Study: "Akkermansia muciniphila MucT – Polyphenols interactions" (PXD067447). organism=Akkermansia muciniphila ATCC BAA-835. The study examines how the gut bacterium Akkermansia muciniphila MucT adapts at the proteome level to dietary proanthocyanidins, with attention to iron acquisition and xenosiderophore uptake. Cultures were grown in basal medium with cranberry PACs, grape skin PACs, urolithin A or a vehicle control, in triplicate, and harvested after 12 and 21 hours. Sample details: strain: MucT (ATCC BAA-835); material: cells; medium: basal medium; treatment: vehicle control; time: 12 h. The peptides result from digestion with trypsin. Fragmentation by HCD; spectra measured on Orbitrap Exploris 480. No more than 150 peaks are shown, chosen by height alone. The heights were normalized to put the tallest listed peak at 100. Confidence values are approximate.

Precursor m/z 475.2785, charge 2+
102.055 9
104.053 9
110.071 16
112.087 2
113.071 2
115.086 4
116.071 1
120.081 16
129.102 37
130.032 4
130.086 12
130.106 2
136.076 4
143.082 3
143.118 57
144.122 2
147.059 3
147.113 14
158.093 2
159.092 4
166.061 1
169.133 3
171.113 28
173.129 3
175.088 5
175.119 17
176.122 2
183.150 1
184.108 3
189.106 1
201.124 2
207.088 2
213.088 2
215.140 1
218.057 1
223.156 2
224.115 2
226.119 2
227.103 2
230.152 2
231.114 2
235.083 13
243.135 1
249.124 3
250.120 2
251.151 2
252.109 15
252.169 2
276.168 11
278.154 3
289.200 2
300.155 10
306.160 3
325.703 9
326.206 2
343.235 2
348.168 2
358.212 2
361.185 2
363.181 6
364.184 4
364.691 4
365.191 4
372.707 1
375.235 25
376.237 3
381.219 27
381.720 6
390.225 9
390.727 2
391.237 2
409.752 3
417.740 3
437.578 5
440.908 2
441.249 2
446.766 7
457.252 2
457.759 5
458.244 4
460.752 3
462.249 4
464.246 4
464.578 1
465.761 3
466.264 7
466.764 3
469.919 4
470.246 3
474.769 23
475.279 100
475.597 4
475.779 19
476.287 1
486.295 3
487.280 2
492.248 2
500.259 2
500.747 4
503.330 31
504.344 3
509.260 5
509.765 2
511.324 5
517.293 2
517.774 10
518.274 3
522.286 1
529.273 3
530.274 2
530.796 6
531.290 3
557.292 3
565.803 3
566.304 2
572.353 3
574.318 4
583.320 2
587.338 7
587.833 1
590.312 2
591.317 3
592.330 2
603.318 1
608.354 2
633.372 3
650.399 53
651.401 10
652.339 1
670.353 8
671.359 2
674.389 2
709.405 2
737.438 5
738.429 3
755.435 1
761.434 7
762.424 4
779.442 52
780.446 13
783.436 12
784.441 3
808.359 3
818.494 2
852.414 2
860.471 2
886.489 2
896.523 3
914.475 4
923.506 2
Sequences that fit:
1. GLEFKVTR (0.99)
Modified residues: none; Formula: C43H72N12O12; Calculated monoisotopic mass: 948.5393 Da; Intensity explained: 55%; From protein: HlyC/CorC family transporter (Amuc_0380, B2UNA7); Observed mass: 948.542 Da
Peak annotations: y(1) +R (175.12), y(2) +T (276.17), y(3) +V (375.24), y(4) +K (503.33), y(4)++ (252.17), y(5) +F (650.40), y(5)++ (325.70), y(6) +E (779.44), y(6)++ (390.23), y(7)++ +L (446.77), b(2) +GL (171.11), b(3) +E (300.16), b(6) +FKV (674.39), y(1)-NH3 (158.09), y(3)-NH3 (358.21), y(5)-NH3 (633.37), y(6)-H2O (761.43), y(6)-H2O++ (381.22), a(2) (143.12), precursor++ (475.28), int. VT-CO (173.13), int. VT (201.12), int. LE-CO (215.14), int. LE (243.14), int. FKVT (476.29), Imm-E (102.06), Imm-R-NH3 (112.09), Imm-F (120.08), a(2) iso1 (144.12), y(1) iso1 (176.12), y(5)++ iso1 (326.21), y(3) iso1 (376.24), y(6)-H2O++ iso1 (381.72), y(6)++ iso1 (390.73), precursor++ iso1 (475.78), y(5) iso1 (651.40), y(6) iso1 (780.45)
Probably mixed in: NHISLTRPDLMK (3+), giving y(1) (147.11), b(2) (252.11), y(2) (278.15), b(3) (365.19), y(3) (391.24), y(5) (603.32), y(7) (860.47)